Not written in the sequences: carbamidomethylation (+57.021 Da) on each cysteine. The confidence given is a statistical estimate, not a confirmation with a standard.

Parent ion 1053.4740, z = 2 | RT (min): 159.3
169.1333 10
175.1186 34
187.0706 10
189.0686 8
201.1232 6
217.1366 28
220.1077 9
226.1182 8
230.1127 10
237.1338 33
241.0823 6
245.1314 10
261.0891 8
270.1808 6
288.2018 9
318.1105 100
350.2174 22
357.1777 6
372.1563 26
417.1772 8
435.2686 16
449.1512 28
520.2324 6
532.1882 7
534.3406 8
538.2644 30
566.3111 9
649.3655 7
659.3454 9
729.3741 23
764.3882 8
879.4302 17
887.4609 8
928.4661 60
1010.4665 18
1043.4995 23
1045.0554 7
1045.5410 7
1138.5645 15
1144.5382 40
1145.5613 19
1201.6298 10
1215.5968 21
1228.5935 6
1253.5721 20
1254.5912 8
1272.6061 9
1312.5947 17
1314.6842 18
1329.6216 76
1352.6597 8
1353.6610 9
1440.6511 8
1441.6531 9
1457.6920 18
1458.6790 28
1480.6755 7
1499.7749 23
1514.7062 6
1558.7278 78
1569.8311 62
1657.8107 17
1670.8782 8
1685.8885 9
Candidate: MGEMVTQGQTDAQYMFLR
ID confidence: high, 99%
Modifications: none | Monoisotopic mass: 2104.9380 Da | Error: -2.2 ppm | Backbone bonds with an ion: 15 of 17 | Organism: Homo sapiens | Residues whose order the peaks leave open: M1-G2, A12-Q13
Peak identities:
175.1186	y1
187.0706	internal GE
189.0686	b2
201.1232	internal VT
230.1127	internal TQ
261.0891	internal EM
288.2018	y2
318.1105	b3
417.1772	internal GEMV
435.2686	y3
449.1512	b4
566.3111	y4
729.3741	y5
928.4661	y7
1043.4995	y8
1144.5382	y9
1254.5912	y10-18
1272.6061	y10
1312.5947	y11-17
1329.6216	y11
1440.6511	y12-17
1441.6531	y12-17 M+1
1457.6920	y12
1558.7278	y13
1657.8107	y14

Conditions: The sample comes from Homo sapiens. Conditions of this sample: material: colon mucosa biopsy; clinical group: rheumatoid arthritis, gastrointestinal healthy; method: label-free LC-MS/MS, Q Exactive Plus, positive DDA. The peptide ions were fragmented by HCD.